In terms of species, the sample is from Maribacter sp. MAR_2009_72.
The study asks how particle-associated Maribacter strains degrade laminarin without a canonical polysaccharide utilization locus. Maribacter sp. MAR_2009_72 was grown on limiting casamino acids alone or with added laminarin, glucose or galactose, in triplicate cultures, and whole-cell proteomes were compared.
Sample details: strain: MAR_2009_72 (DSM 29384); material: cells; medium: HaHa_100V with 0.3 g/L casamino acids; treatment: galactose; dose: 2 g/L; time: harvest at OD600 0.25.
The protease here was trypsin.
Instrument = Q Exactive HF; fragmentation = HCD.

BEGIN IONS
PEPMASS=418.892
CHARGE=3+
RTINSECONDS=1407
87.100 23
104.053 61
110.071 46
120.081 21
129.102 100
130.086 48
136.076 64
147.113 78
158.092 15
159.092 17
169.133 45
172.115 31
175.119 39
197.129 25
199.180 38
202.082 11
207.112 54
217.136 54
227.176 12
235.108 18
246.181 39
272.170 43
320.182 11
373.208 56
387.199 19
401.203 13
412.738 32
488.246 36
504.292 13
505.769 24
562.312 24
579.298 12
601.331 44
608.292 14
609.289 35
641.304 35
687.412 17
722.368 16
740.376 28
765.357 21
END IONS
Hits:
  MLADHGIRDVK - 99%
Mods: none
Molecular formula: C53H91N17O16S
Monoisotopic mass: 1253.6550 Da
Matched intensity: 39%
Bonds covered: 6 of 10
Order not shown by the fragments: A3-D4, G6-D9
Fragment ions: 104.053 -> Imm-M | 110.071 -> Imm-H | 129.102 -> y1-H2O | 130.086 -> y1-NH3 | 147.113 -> y1 | 217.136 -> a2 | 246.181 -> y2 | 412.738 -> y7++ | 505.769 -> y9++ | 562.312 -> y10++ | 687.412 -> y6